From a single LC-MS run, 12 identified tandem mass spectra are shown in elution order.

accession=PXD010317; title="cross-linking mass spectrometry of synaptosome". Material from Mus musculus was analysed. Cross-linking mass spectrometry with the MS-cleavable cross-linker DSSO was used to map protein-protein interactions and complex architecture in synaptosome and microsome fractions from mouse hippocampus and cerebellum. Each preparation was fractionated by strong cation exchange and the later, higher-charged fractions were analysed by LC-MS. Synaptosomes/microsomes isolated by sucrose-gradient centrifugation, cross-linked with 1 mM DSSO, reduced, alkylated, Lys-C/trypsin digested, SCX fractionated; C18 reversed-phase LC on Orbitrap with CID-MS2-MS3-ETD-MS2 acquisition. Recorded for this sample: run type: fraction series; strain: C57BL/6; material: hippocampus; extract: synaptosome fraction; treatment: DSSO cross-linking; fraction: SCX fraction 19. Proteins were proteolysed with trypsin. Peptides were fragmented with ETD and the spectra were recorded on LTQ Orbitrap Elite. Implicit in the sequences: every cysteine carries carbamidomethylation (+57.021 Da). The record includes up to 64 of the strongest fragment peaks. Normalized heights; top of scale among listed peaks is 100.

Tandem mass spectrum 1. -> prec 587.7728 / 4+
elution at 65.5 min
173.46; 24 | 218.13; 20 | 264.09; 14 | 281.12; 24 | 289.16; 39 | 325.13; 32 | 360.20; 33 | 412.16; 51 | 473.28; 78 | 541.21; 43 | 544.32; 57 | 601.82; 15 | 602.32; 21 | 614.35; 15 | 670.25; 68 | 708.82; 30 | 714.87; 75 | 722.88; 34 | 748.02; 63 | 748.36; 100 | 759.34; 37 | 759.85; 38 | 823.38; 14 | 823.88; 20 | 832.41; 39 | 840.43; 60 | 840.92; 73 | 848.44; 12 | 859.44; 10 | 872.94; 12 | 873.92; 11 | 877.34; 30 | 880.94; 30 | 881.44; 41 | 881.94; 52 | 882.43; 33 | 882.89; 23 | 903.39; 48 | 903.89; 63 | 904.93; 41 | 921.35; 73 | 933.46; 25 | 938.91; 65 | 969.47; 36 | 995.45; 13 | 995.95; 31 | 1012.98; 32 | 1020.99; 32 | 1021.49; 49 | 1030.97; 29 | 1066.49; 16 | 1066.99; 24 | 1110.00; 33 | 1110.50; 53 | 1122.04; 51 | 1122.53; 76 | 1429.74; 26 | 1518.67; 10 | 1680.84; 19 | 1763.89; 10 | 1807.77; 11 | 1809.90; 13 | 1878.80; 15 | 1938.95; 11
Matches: {"CFSEENHEPLRTQCALAASK": "99%"}
Mass error: -2.7 ppm; Explained intensity: 62%; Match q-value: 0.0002; Residues whose order the peaks leave open: C1-F2, N6-H7, E8-P9, L10-R11
Identified fragments:
| m/z | ion |
|---|---|
| 218.13 | z2 |
| 289.16 | z3 |
| 325.13 | c2 |
| 360.20 | z4 |
| 412.16 | c3 |
| 473.28 | z5 |
| 541.21 | c4 |
| 544.32 | z6 |
| 601.82 | z11++ |
| 602.32 | z11++ M+1 |
| 670.25 | c5 |
| 708.82 | c11++ |
| 714.87 | z13++ |
| 759.34 | c12++ |
| 759.85 | c12++ M+1 |
| 823.38 | c13++ |
| 823.88 | c13++ M+1 |
| 832.41 | z8 |
| 840.43 | z15++ |
| 840.92 | z15++ M+1 |
| 903.39 | c14++ |
| 903.89 | c14++ M+1 |
| 921.35 | c7 |
| 933.46 | z9 |
| 938.91 | c15++ |
| 969.47 | z17++ |
| 995.45 | c16++ |
| 1012.98 | z18++ |
| 1030.97 | c17++ |
| 1066.49 | c18++ |
| 1066.99 | c18++ M+1 |
| 1110.00 | c19++ |
| 1110.50 | c19++ M+1 |
| 1429.74 | z13+H |
| 1680.84 | z15+H |
| 1809.90 | z16+H |

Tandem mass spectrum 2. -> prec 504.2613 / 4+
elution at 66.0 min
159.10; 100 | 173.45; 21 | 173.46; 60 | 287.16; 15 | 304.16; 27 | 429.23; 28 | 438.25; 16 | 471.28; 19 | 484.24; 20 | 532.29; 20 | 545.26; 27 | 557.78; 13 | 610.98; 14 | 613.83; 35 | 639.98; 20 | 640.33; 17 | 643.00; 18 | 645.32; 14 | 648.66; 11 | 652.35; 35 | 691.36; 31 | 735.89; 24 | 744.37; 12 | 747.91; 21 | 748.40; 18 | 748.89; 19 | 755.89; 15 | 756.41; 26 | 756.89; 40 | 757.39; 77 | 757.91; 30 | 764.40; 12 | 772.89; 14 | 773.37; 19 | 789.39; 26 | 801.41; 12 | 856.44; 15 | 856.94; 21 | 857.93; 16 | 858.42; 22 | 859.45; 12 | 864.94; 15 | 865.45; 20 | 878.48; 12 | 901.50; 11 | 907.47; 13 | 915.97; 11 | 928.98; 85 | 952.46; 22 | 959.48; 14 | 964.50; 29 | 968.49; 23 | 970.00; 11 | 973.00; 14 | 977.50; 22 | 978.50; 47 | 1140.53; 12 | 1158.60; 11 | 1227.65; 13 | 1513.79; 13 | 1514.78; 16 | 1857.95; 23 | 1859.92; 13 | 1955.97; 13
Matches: {"AIVDSVAVEEQERERQR": "90%"}
Mass error: -3.9 ppm; Explained intensity: 27%; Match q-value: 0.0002; Residues whose order the peaks leave open: I2-V3, D4-S5, V6-E9, E10-Q11, E12-R15
Identified fragments:
| m/z | ion |
|---|---|
| 159.10 | z1 |
| 287.16 | z2 |
| 429.23 | z6++ |
| 557.78 | z8++ |
| 643.00 | z16+++ |
| 756.89 | z12++ |
| 857.93 | z14++ |
| 858.42 | z14++ M+1 |
| 864.94 | c15++ |
| 865.45 | c15++ M+1 |
| 901.50 | c9 |
| 928.98 | c16++ |
| 1158.60 | c11 |

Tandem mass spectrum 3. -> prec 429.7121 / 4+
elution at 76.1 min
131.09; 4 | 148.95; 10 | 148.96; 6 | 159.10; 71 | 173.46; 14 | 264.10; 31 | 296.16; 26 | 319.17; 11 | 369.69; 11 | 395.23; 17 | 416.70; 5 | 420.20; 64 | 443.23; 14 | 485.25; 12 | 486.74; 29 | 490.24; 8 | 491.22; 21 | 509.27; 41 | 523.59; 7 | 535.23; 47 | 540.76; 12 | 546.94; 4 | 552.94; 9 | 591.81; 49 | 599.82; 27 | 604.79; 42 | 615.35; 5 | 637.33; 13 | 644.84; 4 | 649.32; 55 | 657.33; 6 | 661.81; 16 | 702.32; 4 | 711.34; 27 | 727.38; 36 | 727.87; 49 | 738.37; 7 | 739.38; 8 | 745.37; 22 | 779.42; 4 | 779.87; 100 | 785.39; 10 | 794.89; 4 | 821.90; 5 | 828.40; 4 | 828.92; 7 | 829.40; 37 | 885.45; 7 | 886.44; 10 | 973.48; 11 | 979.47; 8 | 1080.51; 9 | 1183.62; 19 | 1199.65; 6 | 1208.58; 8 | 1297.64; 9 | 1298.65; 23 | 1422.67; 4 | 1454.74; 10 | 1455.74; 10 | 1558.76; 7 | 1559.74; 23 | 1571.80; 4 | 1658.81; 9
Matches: {"MDRDLPSFTQNVHR": "99%"}
Mass error: -1.0 ppm; Explained intensity: 80%; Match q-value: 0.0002; Residues whose order the peaks leave open: L5-P6
Identified fragments:
| m/z | ion |
|---|---|
| 159.10 | z1 |
| 264.10 | c2 |
| 296.16 | z2 |
| 319.17 | z5++ |
| 369.69 | z6++ |
| 395.23 | z3 |
| 416.70 | c7++ |
| 420.20 | c3 |
| 443.23 | z7++ |
| 485.25 | z12+++ |
| 486.74 | z8++ |
| 490.24 | c8++ |
| 509.27 | z4 |
| 523.59 | z13+++ |
| 535.23 | c4 |
| 540.76 | c9++ |
| 591.81 | z10++ |
| 604.79 | c10++ |
| 637.33 | z5 |
| 649.32 | z11++ |
| 661.81 | c11++ |
| 711.34 | c12++ |
| 727.38 | z12++ |
| 727.87 | z12++ M+1 |
| 738.37 | z6 |
| 739.38 | z6+H |
| 745.37 | c6 |
| 779.87 | c13++ |
| 885.45 | z7 |
| 973.48 | z8+H |
| 979.47 | c8 |
| 1080.51 | c9 |
| 1183.62 | z10+H |
| 1208.58 | c10 |
| 1297.64 | z11 |
| 1298.65 | z11+H |
| 1454.74 | z12+H |
| 1455.74 | z12+H M+1 |
| 1558.76 | c13 |

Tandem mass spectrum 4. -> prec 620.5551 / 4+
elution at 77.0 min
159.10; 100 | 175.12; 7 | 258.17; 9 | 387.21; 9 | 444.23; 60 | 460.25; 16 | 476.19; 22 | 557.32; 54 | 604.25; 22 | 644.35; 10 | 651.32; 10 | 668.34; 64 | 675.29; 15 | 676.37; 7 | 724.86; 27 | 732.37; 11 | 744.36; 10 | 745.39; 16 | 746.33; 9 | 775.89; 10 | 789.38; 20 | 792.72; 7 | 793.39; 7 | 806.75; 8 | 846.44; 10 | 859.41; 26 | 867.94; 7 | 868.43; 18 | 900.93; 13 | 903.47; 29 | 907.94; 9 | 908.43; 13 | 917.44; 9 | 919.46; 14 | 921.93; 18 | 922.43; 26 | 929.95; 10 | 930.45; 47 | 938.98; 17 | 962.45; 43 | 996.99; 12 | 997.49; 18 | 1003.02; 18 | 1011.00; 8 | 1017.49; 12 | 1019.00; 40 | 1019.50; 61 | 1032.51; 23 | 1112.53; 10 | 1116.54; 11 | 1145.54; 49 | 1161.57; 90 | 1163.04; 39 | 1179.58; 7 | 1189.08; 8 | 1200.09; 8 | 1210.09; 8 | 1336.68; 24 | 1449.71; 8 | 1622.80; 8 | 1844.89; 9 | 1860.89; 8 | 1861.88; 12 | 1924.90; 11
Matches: {"SM[Oxidation]SHQAAIASQRFEGTTSLGEVR": "99%"}
Mass error: -0.3 ppm; Explained intensity: 74%; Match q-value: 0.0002; Residues whose order the peaks leave open: M2-H4
Identified fragments:
| m/z | ion |
|---|---|
| 159.10 | z1 |
| 175.12 | y1 |
| 258.17 | z2 |
| 387.21 | z3 |
| 444.23 | z4 |
| 460.25 | y4 |
| 476.19 | c4 |
| 557.32 | z5 |
| 604.25 | c5 |
| 644.35 | z6 |
| 651.32 | c12++ |
| 668.34 | z12++ |
| 675.29 | c6 |
| 724.86 | c13++ |
| 732.37 | z13++ |
| 746.33 | c7 |
| 775.89 | z14++ |
| 789.38 | c14++ |
| 792.72 | z22+++ |
| 846.44 | z8 |
| 859.41 | c8 |
| 867.94 | z16++ |
| 903.47 | z9 |
| 930.45 | c9 |
| 938.98 | z18++ |
| 962.45 | c18++ |
| 1003.02 | z19++ |
| 1017.49 | c10 |
| 1019.00 | c19++ |
| 1019.50 | c19++ M+1 |
| 1032.51 | z10 |
| 1145.54 | c11 |
| 1161.57 | c22++ |
| 1179.58 | z11 |
| 1336.68 | z12+H |
| 1622.80 | z15+H |

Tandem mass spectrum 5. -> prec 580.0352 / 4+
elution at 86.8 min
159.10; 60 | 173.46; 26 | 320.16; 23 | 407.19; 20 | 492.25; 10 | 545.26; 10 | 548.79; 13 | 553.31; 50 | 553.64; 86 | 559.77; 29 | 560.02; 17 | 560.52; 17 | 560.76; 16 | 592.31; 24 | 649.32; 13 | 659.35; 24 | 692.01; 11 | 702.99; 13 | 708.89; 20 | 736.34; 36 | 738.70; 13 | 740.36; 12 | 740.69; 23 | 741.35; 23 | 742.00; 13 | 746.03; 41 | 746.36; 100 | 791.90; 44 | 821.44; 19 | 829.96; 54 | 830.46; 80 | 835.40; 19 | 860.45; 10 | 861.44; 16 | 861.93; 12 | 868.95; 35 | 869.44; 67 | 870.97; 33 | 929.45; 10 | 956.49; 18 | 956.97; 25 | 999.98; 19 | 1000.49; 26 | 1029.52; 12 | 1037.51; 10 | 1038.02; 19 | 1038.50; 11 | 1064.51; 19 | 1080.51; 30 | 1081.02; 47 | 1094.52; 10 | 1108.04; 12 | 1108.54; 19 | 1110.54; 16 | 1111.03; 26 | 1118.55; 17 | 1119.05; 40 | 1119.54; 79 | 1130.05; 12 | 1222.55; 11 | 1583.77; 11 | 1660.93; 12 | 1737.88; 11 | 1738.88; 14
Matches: {"SSAGSLESNVEGSIISSPHM[Oxidation]RR": "90%"}
Mass error: -0.5 ppm; Explained intensity: 24%; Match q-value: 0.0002; Residues whose order the peaks leave open: S2-G4, L6-E7, N9-G12, I15-R21
Identified fragments:
| m/z | ion |
|---|---|
| 159.10 | z1 |
| 320.16 | c4 |
| 407.19 | c5 |
| 492.25 | z8++ |
| 548.79 | z9++ |
| 592.31 | z10++ |
| 649.32 | c7 |
| 736.34 | c8 |
| 738.70 | z21+++ |
| 791.90 | z14++ |
| 835.40 | z15++ |
| 999.98 | z18++ |
| 1000.49 | z18++ M+1 |
| 1080.51 | c21++ |
| 1081.02 | c21++ M+1 |
| 1222.55 | c13 |

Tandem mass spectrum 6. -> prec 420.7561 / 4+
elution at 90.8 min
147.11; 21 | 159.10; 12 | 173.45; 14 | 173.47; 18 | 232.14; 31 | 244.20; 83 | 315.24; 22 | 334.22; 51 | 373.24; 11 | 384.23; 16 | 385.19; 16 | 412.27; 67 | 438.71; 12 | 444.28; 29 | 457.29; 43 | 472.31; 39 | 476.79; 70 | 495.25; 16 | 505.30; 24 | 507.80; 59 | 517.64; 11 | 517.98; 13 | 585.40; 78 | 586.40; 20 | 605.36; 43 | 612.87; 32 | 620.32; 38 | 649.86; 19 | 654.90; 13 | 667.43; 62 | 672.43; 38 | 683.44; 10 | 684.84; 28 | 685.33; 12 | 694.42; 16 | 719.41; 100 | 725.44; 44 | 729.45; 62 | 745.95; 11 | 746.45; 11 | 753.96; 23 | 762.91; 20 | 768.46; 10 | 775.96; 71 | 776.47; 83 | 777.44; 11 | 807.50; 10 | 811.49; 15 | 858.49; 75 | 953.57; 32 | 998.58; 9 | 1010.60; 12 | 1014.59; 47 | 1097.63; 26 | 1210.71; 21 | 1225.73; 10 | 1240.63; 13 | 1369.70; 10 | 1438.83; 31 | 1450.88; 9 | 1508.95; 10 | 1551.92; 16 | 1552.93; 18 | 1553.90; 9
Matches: {"LLEVLSGERLPKPTK": "99%"}
Mass error: -1.7 ppm; Explained intensity: 73%; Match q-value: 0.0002; Residues whose order the peaks leave open: L10-P11, K12-P13
Identified fragments:
| m/z | ion |
|---|---|
| 147.11 | y1 |
| 232.14 | z2 |
| 244.20 | c2 |
| 334.22 | z6++ |
| 373.24 | c3 |
| 412.27 | z7++ |
| 457.29 | z4 |
| 472.31 | c4 |
| 476.79 | z8++ |
| 505.30 | z9++ |
| 507.80 | c9++ |
| 585.40 | c5 |
| 605.36 | z11++ |
| 612.87 | c11++ |
| 654.90 | z12++ |
| 667.43 | z6 |
| 672.43 | c6 |
| 683.44 | y6 |
| 719.41 | z13++ |
| 725.44 | c13++ |
| 729.45 | c7 |
| 775.96 | c14++ |
| 776.47 | c14++ M+1 |
| 858.49 | c8 |
| 953.57 | z8+H |
| 1010.60 | z9+H |
| 1014.59 | c9 |
| 1097.63 | z10+H |
| 1210.71 | z11+H |
| 1225.73 | y11 |
| 1438.83 | z13+H |

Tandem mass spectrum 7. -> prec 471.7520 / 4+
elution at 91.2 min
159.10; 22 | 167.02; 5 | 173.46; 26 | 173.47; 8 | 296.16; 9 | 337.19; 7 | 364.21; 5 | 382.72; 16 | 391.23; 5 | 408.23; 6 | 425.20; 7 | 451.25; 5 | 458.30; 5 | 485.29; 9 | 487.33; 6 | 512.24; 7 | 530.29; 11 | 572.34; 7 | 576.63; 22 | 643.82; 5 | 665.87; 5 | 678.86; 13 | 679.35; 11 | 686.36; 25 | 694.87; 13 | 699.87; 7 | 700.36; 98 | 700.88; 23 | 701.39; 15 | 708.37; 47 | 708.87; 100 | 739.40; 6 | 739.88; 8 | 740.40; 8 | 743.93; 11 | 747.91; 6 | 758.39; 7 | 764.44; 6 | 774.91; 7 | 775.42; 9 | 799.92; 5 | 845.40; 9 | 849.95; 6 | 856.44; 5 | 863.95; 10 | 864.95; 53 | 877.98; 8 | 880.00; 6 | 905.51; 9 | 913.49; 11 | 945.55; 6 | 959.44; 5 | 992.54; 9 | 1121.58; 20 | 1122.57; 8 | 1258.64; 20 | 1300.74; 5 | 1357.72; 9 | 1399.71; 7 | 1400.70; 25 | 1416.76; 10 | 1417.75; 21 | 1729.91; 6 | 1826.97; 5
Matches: {"ATFAFTLGSAHTPGRPPR": "90%"}
Mass error: -0.7 ppm; Explained intensity: 13%; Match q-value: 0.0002; Residues whose order the peaks leave open: A1-F3, F5-S9, T12-P17
Identified fragments:
| m/z | ion |
|---|---|
| 159.10 | z1 |
| 337.19 | c3 |
| 382.72 | z7++ |
| 408.23 | c4 |
| 451.25 | z8++ |
| 739.40 | z14++ |
| 764.44 | z7 |
| 774.91 | z15++ |
| 863.95 | c17++ |
| 913.49 | c9 |
| 1121.58 | c11 |

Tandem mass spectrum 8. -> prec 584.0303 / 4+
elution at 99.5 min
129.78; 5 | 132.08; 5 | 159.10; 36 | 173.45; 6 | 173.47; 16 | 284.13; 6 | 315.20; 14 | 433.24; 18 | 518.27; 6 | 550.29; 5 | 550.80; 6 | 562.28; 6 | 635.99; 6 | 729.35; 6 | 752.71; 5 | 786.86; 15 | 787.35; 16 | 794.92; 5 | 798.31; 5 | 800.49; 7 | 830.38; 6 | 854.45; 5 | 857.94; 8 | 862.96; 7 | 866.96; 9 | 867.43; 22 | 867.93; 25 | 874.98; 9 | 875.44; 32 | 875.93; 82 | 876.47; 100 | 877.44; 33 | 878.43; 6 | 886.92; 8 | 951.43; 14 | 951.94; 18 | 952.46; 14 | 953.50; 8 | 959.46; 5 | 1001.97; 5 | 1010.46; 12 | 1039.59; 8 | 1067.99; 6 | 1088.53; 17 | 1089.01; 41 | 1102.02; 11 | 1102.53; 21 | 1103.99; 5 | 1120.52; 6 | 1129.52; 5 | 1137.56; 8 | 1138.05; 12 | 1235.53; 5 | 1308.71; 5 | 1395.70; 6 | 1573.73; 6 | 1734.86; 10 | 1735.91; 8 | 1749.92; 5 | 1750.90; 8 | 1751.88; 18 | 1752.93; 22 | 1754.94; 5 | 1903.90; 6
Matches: {"NSITEISDNEDELLEYHRR": "99%"}
Mass error: -0.4 ppm; Explained intensity: 31%; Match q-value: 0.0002; Residues whose order the peaks leave open: S2-I3, N9-E10, E12-H17
Identified fragments:
| m/z | ion |
|---|---|
| 132.08 | c1 |
| 159.10 | z1 |
| 315.20 | z2 |
| 433.24 | c4 |
| 550.29 | z8++ |
| 562.28 | c5 |
| 729.35 | z11++ |
| 786.86 | z12++ |
| 830.38 | z13++ |
| 877.44 | c8 |
| 886.92 | z14++ |
| 951.43 | z15++ |
| 951.94 | z15++ M+1 |
| 1001.97 | z16++ |
| 1010.46 | c17++ |
| 1088.53 | c18++ |
| 1102.02 | z18++ |
| 1102.53 | z18++ M+1 |
| 1120.52 | c10 |
| 1235.53 | c11 |
| 1573.73 | z12+H |

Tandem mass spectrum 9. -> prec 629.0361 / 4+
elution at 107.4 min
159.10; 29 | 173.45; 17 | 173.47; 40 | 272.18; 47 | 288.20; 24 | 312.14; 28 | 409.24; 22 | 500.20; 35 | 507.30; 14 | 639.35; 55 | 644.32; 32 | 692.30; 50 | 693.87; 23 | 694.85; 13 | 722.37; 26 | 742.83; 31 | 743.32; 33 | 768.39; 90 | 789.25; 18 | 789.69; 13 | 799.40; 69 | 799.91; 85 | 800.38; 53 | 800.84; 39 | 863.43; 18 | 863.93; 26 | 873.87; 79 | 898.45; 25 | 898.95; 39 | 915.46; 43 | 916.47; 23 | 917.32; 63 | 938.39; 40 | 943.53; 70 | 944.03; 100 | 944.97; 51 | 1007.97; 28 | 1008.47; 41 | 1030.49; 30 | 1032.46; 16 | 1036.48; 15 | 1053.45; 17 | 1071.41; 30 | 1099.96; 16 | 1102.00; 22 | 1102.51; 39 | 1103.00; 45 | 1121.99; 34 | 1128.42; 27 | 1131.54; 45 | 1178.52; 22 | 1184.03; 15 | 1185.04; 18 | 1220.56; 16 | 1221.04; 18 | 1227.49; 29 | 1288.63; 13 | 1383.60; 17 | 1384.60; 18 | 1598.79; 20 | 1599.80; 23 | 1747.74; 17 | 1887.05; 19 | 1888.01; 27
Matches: {"MYMGECQGPGVRTDFEMVHLR": "99%"}
Mass error: +1.3 ppm; Explained intensity: 65%; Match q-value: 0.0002; Residues whose order the peaks leave open: M1-Y2, E5-C6, G8-P9, M17-V18
Identified fragments:
| m/z | ion |
|---|---|
| 159.10 | z1 |
| 272.18 | z2 |
| 288.20 | y2 |
| 312.14 | c2 |
| 409.24 | z3 |
| 500.20 | c4 |
| 639.35 | z5 |
| 644.32 | z10++ |
| 692.30 | c12++ |
| 693.87 | z11++ |
| 722.37 | z12++ |
| 742.83 | c13++ |
| 743.32 | c13++ M+1 |
| 768.39 | z6 |
| 799.40 | z14++ |
| 799.91 | z14++ M+1 |
| 863.43 | z15++ |
| 863.93 | z15++ M+1 |
| 873.87 | c15++ |
| 915.46 | z7 |
| 916.47 | z7+H |
| 917.32 | c7 |
| 938.39 | c16++ |
| 1007.97 | z17++ |
| 1008.47 | z17++ M+1 |
| 1030.49 | z8 |
| 1036.48 | z18++ |
| 1053.45 | c18++ |
| 1071.41 | c9 |
| 1102.00 | z19++ |
| 1102.51 | z19++ M+1 |
| 1121.99 | c19++ |
| 1128.42 | c10 |
| 1131.54 | z9 |
| 1178.52 | c20++ |
| 1227.49 | c11 |
| 1383.60 | c12 |
| 1384.60 | c12 M+1 |

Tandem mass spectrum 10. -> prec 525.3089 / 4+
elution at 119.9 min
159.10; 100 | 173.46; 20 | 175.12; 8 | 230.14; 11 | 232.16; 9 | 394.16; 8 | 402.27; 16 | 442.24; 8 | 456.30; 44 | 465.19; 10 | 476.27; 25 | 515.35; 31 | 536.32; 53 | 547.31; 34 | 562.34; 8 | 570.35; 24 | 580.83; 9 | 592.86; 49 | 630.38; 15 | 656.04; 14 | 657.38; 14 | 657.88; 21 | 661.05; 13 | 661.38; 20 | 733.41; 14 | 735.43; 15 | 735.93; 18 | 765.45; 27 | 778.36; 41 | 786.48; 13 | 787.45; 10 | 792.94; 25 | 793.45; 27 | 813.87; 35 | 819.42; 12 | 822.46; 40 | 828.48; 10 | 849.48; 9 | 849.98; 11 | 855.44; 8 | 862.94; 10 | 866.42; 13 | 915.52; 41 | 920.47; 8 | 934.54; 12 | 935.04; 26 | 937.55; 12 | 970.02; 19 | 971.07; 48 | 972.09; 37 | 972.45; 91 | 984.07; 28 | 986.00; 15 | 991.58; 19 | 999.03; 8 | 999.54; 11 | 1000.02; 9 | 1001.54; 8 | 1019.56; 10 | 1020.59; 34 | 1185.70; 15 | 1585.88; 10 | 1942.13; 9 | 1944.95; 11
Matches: {"TLAVLDRERVPVYNLIAR": "99%"}
Mass error: +0.3 ppm; Explained intensity: 55%; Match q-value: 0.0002; Residues whose order the peaks leave open: A3-V4, V10-V12
Identified fragments:
| m/z | ion |
|---|---|
| 159.10 | z1 |
| 175.12 | y1 |
| 230.14 | z2 |
| 232.16 | c2 |
| 402.27 | c4 |
| 456.30 | z4 |
| 515.35 | c5 |
| 536.32 | c9++ |
| 570.35 | z5 |
| 592.86 | z10++ |
| 630.38 | c6 |
| 657.38 | z11++ |
| 657.88 | z11++ M+1 |
| 661.05 | z17+++ |
| 661.38 | z17+++ M+1 |
| 733.41 | z6 |
| 735.43 | z12++ |
| 735.93 | z12++ M+1 |
| 765.45 | c13++ |
| 786.48 | c7 |
| 792.94 | z13++ |
| 793.45 | z13++ M+1 |
| 822.46 | c14++ |
| 849.48 | z14++ |
| 849.98 | z14++ M+1 |
| 915.52 | c8 |
| 934.54 | z16++ |
| 935.04 | z16++ M+1 |
| 971.07 | c17++ |
| 1585.88 | z13+H |

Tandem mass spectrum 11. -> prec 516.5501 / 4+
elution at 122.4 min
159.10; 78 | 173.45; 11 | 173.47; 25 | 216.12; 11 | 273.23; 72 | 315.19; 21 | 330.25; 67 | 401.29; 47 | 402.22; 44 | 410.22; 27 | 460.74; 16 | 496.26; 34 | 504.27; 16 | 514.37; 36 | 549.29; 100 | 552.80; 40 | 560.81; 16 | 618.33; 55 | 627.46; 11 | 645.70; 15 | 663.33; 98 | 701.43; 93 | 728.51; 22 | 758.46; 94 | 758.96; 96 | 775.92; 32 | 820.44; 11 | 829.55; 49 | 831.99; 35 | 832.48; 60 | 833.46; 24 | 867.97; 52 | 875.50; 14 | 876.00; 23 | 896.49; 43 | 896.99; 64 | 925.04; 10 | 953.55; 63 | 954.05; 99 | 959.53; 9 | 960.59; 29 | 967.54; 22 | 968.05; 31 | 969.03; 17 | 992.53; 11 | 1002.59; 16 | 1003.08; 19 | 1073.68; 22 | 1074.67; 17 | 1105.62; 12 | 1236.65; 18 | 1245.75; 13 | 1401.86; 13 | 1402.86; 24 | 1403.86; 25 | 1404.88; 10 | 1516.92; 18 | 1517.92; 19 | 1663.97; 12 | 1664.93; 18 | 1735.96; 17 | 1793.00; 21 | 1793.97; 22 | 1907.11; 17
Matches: {"LKGAILTTMLVSRNFSVGR": "85%"}
Mass error: -0.4 ppm; Explained intensity: 46%; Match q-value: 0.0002; Residues whose order the peaks leave open: K2-S12
Identified fragments:
| m/z | ion |
|---|---|
| 159.10 | z1 |
| 216.12 | z2 |
| 315.19 | z3 |
| 402.22 | z4 |
| 410.22 | z7++ |
| 549.29 | z5 |
| 663.33 | z6 |
| 701.43 | c13++ |
| 758.46 | c14++ |
| 758.96 | c14++ M+1 |
| 820.44 | z7+H |
| 831.99 | c15++ |
| 875.50 | c16++ |
| 876.00 | c16++ M+1 |
| 925.04 | c17++ |
| 953.55 | c18++ |
| 954.05 | c18++ M+1 |
| 967.54 | z18++ |
| 968.05 | z18++ M+1 |
| 1245.75 | c12 |
| 1401.86 | c13 |

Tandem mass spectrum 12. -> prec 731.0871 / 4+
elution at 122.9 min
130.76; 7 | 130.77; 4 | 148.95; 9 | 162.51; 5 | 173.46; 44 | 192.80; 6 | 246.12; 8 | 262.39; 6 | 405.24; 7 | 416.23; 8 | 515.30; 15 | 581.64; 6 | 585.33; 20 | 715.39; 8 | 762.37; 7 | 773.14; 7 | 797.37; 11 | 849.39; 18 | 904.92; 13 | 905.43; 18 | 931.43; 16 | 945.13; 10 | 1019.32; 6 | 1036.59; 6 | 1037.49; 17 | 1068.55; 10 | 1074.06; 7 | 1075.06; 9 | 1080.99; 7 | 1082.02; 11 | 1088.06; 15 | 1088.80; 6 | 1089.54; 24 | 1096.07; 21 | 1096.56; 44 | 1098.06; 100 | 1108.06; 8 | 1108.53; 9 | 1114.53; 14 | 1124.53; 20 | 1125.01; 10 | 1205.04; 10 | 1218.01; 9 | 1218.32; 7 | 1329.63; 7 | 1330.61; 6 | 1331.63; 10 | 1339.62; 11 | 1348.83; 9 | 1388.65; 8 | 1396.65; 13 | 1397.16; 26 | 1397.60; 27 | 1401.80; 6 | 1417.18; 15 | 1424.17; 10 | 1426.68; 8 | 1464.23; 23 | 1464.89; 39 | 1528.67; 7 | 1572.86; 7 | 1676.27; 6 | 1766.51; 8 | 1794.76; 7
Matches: {"NWWNCIVTTHGPPPMAGHSSCVIGDK": "90%"}
Mass error: -0.5 ppm; Explained intensity: 25%; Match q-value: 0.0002; Residues whose order the peaks leave open: N1-H10, G11-M15, A16-H18, I23-G24
Identified fragments:
| m/z | ion |
|---|---|
| 246.12 | z2 |
| 416.23 | z4 |
| 515.30 | z5 |
| 762.37 | z7 |
| 797.37 | z16++ |
| 849.39 | z8 |
| 904.92 | c15++ |
| 905.43 | c15++ M+1 |
| 931.43 | c25+++ |
| 1037.49 | c18++ |
| 1080.99 | c19++ |
| 1114.53 | z11 |
| 1124.53 | c20++ |
| 1329.63 | c10 |
| 1396.65 | c25++ |
| 1397.16 | c25++ M+1 |